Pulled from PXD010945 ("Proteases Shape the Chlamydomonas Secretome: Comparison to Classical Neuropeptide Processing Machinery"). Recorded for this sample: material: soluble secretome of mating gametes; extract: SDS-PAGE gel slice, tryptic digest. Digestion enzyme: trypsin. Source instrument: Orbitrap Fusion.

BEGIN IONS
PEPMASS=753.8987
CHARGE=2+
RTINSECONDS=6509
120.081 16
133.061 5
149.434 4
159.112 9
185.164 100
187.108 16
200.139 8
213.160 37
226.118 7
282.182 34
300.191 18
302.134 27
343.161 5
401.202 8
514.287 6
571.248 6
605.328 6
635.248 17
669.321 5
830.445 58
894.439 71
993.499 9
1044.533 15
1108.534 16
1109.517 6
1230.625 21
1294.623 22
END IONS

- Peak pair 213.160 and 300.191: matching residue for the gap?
  A difference of 87.031 is observed; it matches serine (S), residue mass 87.032.

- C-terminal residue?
  Lysine, K.

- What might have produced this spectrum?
  VISVDVPQFM[+15.9949]DLK - high

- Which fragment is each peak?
  Imm-F at 120.08 | int. SV-CO at 159.11 | a2 at 185.16 | int. SV at 187.11 | b2 at 213.16 | int. PQ at 226.12 | b3-H2O at 282.18 | b3 at 300.19 | int. SVD at 302.13 | int. SVDV at 401.20 | b5 at 514.29 | y5-CH4SO at 605.33 | int. PQFM[+15.9949]D at 635.25 | y5 at 669.32 | y7-CH4SO at 830.45 | y7 at 894.44 | y8 at 993.50 | y9-CH4SO at 1044.53 | y9 at 1108.53 | y11 at 1294.62

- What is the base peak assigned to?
  m/z 185.164 is labelled a2, which refers to the first 2 residues (VI), charge 1+, minus CO.